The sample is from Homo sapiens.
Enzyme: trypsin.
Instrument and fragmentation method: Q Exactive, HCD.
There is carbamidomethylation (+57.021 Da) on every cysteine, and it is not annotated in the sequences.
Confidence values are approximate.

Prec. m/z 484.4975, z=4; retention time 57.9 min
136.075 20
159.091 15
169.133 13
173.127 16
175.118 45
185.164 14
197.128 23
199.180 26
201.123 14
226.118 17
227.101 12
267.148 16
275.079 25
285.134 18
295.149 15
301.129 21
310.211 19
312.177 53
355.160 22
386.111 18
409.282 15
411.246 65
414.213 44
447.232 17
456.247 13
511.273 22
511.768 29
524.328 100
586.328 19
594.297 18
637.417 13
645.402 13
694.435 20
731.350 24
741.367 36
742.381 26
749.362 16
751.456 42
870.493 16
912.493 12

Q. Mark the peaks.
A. {"imm Y": 136.075, "y1+": 175.118, "internal CGG": 275.079, "internal HF": 285.134, "y2-NH3+": 295.149, "internal YH": 301.129, "y2+": 312.177, "y3+": 411.246, "b3+": 414.213, "y8++": 456.247, "y9-NH3++": 511.768, "y4+": 524.328, "y5+": 637.417, "y6+": 694.435, "b6-H2O+": 731.350, "b6+": 749.362, "y7+": 751.456}

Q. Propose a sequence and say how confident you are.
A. LYHFSTFQCGGILVHR 99%

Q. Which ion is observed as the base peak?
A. m/z 524.328 is y4+: the last 4 residues (LVHR), charge 1+.

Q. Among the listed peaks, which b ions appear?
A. b3 and b6.

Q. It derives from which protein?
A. Kallikrein-1 (KLK1, P06870), residues 42 to 57.